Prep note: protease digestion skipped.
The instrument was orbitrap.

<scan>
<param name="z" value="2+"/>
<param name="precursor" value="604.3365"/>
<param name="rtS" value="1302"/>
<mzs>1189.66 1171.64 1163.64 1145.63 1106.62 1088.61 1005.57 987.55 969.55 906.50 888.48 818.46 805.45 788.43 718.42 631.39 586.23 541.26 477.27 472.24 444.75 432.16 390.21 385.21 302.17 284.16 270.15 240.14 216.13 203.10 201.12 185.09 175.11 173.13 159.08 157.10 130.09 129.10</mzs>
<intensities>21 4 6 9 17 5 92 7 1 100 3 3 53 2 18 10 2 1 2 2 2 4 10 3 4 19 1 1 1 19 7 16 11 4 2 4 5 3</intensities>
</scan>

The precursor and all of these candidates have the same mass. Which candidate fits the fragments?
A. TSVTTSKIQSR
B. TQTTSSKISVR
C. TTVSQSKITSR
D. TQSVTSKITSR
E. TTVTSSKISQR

The answer is E, TTVTSSKISQR.

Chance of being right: 99%
Ions assigned:
- TV-CO internal, 173.13
- a2, 175.11
- b2-H2O, 185.09
- TV internal, 201.12
- b2, 203.10
- SK internal, 216.13
- b3-H2O, 284.16
- b3, 302.17
- b4-H2O, 385.21
- y3, 390.21
- y8-H2O^2, 444.75
- b5-H2O, 472.24
- y5, 631.39
- y6, 718.42
- y7-NH3, 788.43
- y7, 805.45
- b8, 818.46
- y8, 906.50
- y9-H2O, 987.55
- y9, 1005.57
- y10-H2O, 1088.61
- y10, 1106.62